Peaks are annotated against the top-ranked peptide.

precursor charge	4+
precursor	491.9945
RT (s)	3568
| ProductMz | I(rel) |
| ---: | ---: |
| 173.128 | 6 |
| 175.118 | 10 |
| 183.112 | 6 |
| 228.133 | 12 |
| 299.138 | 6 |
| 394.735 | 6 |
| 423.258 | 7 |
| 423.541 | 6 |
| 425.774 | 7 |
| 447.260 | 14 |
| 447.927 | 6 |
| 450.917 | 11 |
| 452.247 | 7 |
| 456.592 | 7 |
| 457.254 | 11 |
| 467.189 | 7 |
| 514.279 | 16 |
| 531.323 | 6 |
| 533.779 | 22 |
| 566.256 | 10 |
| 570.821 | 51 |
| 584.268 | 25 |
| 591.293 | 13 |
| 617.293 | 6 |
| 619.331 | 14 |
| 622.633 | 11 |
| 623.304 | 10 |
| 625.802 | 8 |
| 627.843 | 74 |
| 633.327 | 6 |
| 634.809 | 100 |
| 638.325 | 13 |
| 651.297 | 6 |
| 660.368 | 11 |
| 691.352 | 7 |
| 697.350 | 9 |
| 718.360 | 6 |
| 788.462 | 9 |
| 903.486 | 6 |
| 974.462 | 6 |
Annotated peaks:
m/z 175.118: y1 +R
m/z 531.323: y4 +EVK
m/z 660.368: y5 +E
m/z 788.462: y6 +K
m/z 394.735: y6++
m/z 903.486: y7 +D
m/z 452.247: y7++
m/z 533.779: y8++ +Y
m/z 591.293: y9++ +D
m/z 634.809: y10++ +S
m/z 423.541: y10+++
m/z 691.352: y11++ +I
m/z 622.633: y16+++
m/z 584.268: b6
m/z 697.350: b7 +I
m/z 625.802: y10-H2O++
m/z 566.256: b6-H2O
Best hit: VPDGNTISDYDKEEVKR
Confidence: 99%
Other candidates: nothing close
Chemical formula: C83H133N23O32
Theoretical neutral mass: 1963.9487 Da
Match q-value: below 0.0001
From protein: Elongation factor G (WMQ36_20370, A0ABV1DAC9)
Residues: 42-58
Measured neutral mass: 1963.949 Da

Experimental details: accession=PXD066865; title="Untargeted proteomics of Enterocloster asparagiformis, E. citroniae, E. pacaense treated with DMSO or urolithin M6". Sample conditions: material: cell lysate; treatment: vehicle (DMSO); time: 4 h. Proteolysis: trypsin. Instrument | Orbitrap Fusion.